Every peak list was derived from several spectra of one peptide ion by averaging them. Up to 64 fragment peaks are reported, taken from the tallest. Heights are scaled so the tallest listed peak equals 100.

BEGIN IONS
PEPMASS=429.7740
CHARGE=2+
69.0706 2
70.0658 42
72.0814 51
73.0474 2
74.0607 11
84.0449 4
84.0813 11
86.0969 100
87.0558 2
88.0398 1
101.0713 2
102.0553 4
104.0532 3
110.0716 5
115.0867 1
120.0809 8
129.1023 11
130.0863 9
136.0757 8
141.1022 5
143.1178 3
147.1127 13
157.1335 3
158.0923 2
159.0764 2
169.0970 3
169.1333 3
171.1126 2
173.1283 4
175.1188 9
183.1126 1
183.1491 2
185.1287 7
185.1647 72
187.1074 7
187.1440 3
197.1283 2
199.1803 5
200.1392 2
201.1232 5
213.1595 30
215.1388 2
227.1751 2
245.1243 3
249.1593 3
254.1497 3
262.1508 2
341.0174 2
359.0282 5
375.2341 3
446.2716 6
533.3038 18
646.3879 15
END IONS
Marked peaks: 175.12: y1; 262.15: y2; 375.23: y3; 446.27: y4; 533.30: y5; 646.39: y6; 213.16: b2; 158.09: y1-NH3; 245.12: y2-NH3; 185.16: a2; 157.13: internal-AI-CO; 159.08: internal-SA; 173.13: internal-IS-CO; 183.11: internal-IS-H2O; 185.13: internal-AI; 199.18: internal-II-CO; 201.12: internal-IS; 227.18: internal-II; 72.08: Imm-V; 86.10: Imm-L/I
Best hit: VIISAISR
Estimated probability: 0.99
Other contenders: none
Calculated monoisotopic mass: 857.5335 Da; Bonds covered: 6 of 7; From protein: Lipopolysaccharide 1,6-galactosyltransferase (waaB, P27127); Residues the ladder does not order: V1-I2

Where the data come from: The sample was prepared from Escherichia coli. Fragmentation = HCD.